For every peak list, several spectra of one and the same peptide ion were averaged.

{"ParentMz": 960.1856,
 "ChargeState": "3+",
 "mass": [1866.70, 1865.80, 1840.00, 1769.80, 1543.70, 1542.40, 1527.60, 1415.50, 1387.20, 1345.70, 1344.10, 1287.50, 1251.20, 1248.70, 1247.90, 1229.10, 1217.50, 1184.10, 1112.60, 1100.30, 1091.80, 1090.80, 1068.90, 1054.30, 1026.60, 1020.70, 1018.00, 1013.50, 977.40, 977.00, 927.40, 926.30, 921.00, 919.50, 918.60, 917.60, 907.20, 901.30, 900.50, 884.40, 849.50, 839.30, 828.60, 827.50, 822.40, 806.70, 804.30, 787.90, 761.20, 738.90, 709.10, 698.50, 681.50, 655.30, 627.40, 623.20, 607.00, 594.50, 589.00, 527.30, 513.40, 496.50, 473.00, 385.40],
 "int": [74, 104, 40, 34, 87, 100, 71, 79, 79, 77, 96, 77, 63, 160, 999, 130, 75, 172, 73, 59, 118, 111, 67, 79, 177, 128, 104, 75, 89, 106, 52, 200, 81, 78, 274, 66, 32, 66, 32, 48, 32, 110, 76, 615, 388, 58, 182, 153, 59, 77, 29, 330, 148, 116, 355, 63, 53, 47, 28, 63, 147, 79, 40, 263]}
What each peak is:
- 385.40: y3
- 513.40: y4
- 527.30: b5
- 627.40: y5
- 655.30: b6
- 681.50: y6-NH3
- 698.50: y6
- 787.90: b15^2+
- 822.40: b8-NH3 or b16-H2O^2+
- 827.50: y7
- 828.60: y7 isotope
- 839.30: b8
- 926.30: y8
- 927.40: y8 isotope
- 977.00: b18^2+
- 1018.00: b19-H2O^2+ or b19-NH3^2+
- 1020.70: y18^2+
- 1026.60: b19^2+
- 1112.60: y20^2+
- 1184.10: b22^2+
- 1217.50: y10
- 1247.90: b23^2+
- 1344.10: b25-H2O^2+
- 1345.70: b13-NH3
Peptide call: LNNNAQAILPLEALVSQYVEANQPLR
Est. probability: 0.90
Explained intensity: 62%
Backbone bonds with an ion: 11 of 25
Protein match: Proteasome component ecm29 (ecm29, Q9P7H8)
Protein positions: 62-87
Organism: Schizosaccharomyces pombe

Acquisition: Origin (species): Schizosaccharomyces pombe. Acquired with CID fragmentation. Fragment tolerance: 0.5 m/z.